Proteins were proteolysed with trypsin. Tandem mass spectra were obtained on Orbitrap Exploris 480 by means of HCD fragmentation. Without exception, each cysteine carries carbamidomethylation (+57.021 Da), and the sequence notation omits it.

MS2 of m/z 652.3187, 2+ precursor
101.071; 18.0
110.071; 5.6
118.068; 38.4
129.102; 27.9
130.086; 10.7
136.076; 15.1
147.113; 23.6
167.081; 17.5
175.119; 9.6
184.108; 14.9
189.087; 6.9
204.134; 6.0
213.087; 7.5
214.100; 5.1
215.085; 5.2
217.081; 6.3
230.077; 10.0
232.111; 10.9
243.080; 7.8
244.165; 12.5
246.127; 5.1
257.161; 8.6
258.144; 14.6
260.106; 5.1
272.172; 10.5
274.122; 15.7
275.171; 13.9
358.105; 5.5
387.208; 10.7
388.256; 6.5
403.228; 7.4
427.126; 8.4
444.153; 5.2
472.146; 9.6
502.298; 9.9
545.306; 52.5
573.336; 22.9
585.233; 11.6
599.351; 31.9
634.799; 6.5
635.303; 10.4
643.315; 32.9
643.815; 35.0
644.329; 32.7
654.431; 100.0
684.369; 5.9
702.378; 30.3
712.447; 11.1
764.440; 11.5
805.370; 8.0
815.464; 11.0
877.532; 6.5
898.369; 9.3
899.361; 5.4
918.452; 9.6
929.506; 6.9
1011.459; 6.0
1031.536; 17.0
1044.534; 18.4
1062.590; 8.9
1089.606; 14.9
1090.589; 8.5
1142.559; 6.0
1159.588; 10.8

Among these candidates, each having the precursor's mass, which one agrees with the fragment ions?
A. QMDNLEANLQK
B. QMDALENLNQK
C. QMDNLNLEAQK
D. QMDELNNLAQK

Select A (QMDNLEANLQK). Ion types: b and y; matched: 10 for A, 6 for B, 7 for C and 6 for D.

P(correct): 99%
Marked peaks:
parent-H2O²⁺ M+1: 643.815
parent-H2O²⁺: 643.315
y6: 702.378
y1-H2O: 129.102
y1: 147.113
y5: 573.336
y9: 1044.534
a1: 101.071
y2-NH3: 258.144
y2: 275.171
b5-NH3: 585.233
y7: 815.464
a2: 232.111
y1-NH3: 130.086
y4: 502.298
b4-NH3: 472.146
b8-H2O: 898.369
y2-H2O: 257.161
b2-NH3: 243.080
y8: 929.506
y3: 388.256
b9-H2O: 1011.459
y6-H2O: 684.369
b3-NH3: 358.105
b8-NH3: 899.361
b2: 260.106